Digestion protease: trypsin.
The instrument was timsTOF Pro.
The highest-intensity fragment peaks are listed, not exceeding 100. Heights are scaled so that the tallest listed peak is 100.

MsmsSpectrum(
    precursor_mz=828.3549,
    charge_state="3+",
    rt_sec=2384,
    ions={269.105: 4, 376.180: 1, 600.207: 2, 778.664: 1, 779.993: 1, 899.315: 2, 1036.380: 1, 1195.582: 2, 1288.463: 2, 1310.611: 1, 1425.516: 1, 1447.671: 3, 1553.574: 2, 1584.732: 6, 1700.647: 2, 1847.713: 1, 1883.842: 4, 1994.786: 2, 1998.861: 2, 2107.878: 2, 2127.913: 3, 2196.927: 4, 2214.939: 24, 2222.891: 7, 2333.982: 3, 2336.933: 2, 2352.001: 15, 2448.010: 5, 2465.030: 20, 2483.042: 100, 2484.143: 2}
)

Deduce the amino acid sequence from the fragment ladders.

The precursor at m/z 828.3549, charge 3+, has a neutral mass of 2482.043 Da.

Start at 19.018 (water plus a proton) and follow the y series from the C-terminus:
y? 376.180: +357.162 = a stretch that the mass alone does not identify
y? 1195.582: +819.402 = a stretch that the mass alone does not identify
y? 1310.611: +115.029 = D
y? 1447.671: +137.060 = H
y? 1584.732: +137.061 = H
y? 1883.842: +299.110 = a stretch that the mass alone does not identify
y? 1998.861: +115.019 = D
y? 2127.913: +129.052 = E
y? 2214.939: +87.026 = S
y? 2352.001: +137.062 = H
What is left from the last y ion to MH+: 131.05 = M

For the b series, read from the N-terminus and start from a proton (1.007):
b2 269.105: +268.098 = tentatively H + M, order unknown
b? 600.207: +331.102 = a stretch that the mass alone does not identify
b? 899.315: +299.108 = a stretch that the mass alone does not identify
b? 1036.380: +137.065 = H
b? 1288.463: +252.083 = tentatively D + H, order unknown
b? 1425.516: +137.053 = H
b? 1553.574: +128.058 = Q
b? 1700.647: +147.073 = F
b? 1847.713: +147.066 = F
b? 1994.786: +147.073 = F
b? 2107.878: +113.092 = L/I
b? 2222.891: +115.013 = D
b? 2336.933: +114.042 = N
Spacing between the final b ion and MH+ minus water: 128.11 = K

Partial sequence: MHSED[gap 299.108]HHDHQFFFLDNK. Mass does not tell L from I, so L stands for either.

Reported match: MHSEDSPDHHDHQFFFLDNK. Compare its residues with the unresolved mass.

299.108 Da is SPD, whose residues add up to 299.112.
Calculated mass 2482.040 Da; observed 2482.043 Da.

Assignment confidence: confident
Peak identities: 2483.042: parent+, 2214.939: y18+, 2352.001: y19+, 2222.891: b18+, 1584.732: y12+, 1883.842: y15+, 269.105: b2+, 2196.927: y18-H2O+, 2127.913: y17+, 1447.671: y11+, 2333.982: y19-H2O+, 2336.933: b19+, 600.207: b5+, 1998.861: y16+, 2107.878: b17+, 899.315: b8+, 1195.582: y9+, 1288.463: b11+, 1553.574: b13+, 1994.786: b16+, 1700.647: b14+, 1310.611: y10+, 1847.713: b15+, 376.180: y3+, 1036.380: b9+, 1425.516: b12+